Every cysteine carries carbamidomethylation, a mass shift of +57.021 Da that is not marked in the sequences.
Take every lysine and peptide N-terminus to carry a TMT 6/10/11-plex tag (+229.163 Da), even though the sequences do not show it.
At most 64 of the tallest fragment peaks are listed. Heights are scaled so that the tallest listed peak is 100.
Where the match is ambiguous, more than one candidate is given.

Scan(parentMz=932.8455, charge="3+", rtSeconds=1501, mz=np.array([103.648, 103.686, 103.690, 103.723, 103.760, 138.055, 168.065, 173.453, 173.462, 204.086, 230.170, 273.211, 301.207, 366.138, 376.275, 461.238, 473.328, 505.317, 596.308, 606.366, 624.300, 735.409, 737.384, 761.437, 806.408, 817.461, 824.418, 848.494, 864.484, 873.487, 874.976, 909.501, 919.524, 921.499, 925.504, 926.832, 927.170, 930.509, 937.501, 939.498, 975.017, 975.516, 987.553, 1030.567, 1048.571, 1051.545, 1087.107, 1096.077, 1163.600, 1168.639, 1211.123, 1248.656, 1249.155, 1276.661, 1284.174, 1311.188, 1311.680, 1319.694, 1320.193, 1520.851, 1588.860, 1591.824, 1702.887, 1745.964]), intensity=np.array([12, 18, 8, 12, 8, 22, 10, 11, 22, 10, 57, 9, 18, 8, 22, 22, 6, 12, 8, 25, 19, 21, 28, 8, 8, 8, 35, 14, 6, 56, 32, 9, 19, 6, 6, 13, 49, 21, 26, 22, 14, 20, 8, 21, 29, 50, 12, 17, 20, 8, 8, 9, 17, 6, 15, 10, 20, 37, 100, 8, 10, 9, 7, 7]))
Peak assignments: 376.28 y1 +K; 505.32 y2 +E; 606.37 y3 +T; 735.41 y4 +E; 848.49 y5 +L; 919.52 y6 +A; 1048.57 y7 +E; 1163.60 y8 +D; 1520.85 y9 +K; 1745.96 y11 +PQ; 873.49 y11++; 930.51 y12++ +N; 1030.57 y14++ +SI; 1087.11 y15++ +L; 1168.64 y16++ +Y; 1248.66 y17++ +C; 301.21 b1 +A; 461.24 b2 +C; 624.30 b3 +Y; 737.38 b4 +L; 824.42 b5 +S; 937.50 b6 +I; 1051.55 b7 +N; 1276.66 b9 +PQ; 817.46 b10++ +K; 874.98 b11++ +D; 939.50 b12++ +E; 975.02 b13++ +A; 1096.08 b15++ +LE; 1211.12 b17++ +TE; 864.48 y11-H2O++; 921.50 y12-H2O++; 806.41 b5-H2O; 273.21 a1; 596.31 a3; 909.50 a6; 926.83 prec-H2O+++; 927.17 prec-NH3+++; 230.17 tag ion; 975.52 b13++ 13C; 1249.16 y17++ 13C
Shortlist:
1. ACYLSINPQKDEALETEK [0.99]
Modifications: only the fixed ones
Theoretical neutral mass: 2795.4984 Da
Explained intensity: 68%
Bonds covered: 16 of 17
Source protein: Beta-centractin (ACTR1B, P42025)
Observed mass: 2795.515 Da

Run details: The material is from Homo sapiens. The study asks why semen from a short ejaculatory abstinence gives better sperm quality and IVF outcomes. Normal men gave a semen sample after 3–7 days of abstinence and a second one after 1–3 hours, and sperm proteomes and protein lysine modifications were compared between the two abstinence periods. Conditions of this sample: material: sperm from semen; clinical group: normal. Protein cleavage by trypsin. Which instrument and fragmentation? Orbitrap Fusion and HCD.